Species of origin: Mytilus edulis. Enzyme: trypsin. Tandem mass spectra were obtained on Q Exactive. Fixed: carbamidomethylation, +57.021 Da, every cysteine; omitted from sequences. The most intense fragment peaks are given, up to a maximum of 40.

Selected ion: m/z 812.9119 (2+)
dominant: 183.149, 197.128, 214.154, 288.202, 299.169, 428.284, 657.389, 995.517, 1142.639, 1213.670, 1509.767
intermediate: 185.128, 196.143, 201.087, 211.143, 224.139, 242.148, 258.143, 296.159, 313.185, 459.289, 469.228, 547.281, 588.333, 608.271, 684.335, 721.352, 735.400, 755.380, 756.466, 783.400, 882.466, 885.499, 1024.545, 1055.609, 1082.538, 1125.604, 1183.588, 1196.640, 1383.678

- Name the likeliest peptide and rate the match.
  QLAETSPYFEALQK
Confidence in the match: 99%

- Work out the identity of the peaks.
  214.15	a2
224.14	b2-H2O
242.15	b2
258.14	y2-NH3
296.16	b3-NH3
313.19	b3
459.29	y4
588.33	y5
608.27	int(PYFEA)
721.35	int(PYFEAL)
735.40	y6
995.52	y8
1082.54	y9
1183.59	y10
1383.68	y12

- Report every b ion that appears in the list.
  b2 and b3.

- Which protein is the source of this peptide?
  TRAP1 (MEDL_12079, A0A8S3QNR0), residues 526 to 539.

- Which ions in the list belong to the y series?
  y4, y5, y6, y8, y9, y10 and y12.